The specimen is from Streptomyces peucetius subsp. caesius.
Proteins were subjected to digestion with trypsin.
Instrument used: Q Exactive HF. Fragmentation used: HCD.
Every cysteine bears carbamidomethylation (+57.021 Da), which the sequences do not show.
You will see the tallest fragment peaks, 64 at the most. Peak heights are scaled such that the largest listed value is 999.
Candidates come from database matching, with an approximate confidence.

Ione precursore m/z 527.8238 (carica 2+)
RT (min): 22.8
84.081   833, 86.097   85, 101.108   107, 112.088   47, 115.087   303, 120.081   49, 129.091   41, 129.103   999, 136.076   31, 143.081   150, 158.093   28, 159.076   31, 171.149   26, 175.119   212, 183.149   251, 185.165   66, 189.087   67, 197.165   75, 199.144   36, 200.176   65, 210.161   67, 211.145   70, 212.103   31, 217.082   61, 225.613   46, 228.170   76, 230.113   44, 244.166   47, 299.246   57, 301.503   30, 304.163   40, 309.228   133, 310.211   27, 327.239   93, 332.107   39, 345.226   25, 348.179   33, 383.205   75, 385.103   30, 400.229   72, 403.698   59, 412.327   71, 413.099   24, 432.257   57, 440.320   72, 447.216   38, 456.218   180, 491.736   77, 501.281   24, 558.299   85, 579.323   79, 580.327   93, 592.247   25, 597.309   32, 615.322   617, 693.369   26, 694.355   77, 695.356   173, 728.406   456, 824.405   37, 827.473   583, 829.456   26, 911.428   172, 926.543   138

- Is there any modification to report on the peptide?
  No reportable modification.

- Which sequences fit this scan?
  - KVVLGGTPGAR, probability 0.99

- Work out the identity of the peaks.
  84.081: imm. K-NH3
615.322: y7
827.473: y9
728.406: y8
175.119: y1
926.543: y10
309.228: b3-H2O
101.108: a1
327.239: b3
86.097: imm. L/I
558.299: y6
228.170: b2
383.205: y4-NH3
400.229: y4
440.320: b4
412.327: a4
211.145: b2-NH3
210.161: b2-H2O
200.176: a2
432.257: b10-NH3²⁺
299.246: a3
112.088: imm. R-NH3
199.144: int VV
597.309: y7-H2O
159.076: int GT
158.093: y1-NH3
310.211: b3-NH3
171.149: int VV-CO
501.281: y5